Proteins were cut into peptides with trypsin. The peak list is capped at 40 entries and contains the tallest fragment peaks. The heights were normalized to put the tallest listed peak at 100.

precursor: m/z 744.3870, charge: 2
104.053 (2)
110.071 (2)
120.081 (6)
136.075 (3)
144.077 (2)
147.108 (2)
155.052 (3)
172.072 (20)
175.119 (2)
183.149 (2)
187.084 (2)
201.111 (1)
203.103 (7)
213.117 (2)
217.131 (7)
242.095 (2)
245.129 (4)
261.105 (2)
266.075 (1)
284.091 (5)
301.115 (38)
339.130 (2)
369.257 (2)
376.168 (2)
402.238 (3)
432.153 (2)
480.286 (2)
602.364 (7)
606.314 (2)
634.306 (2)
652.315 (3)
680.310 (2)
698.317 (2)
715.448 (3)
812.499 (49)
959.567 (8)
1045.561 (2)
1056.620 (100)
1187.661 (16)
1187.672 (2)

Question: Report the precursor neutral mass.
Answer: M = (m/z − 1.00728) × 2 = 1486.759 Da.

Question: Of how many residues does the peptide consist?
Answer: It has 14 residues.

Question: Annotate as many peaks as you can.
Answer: 175.119 y1, 602.364 y6, 715.448 y7, 812.499 y8, 959.567 y9, 480.286 y9++, 1056.620 y10, 1187.661 y11, 172.072 b2, 301.115 b3, 432.153 b4, 284.091 b3-NH3, 144.077 a2, 217.131 int. PF-CO, 245.129 int. PF, 376.168 int. MPF, 104.053 imm M, 120.081 imm F

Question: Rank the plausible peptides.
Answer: NGEMPFPISLAVGR (0.99)

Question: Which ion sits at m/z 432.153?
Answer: The m/z 432.153 peak is b4, meaning the first 4 residues (NGEM), charge 1+.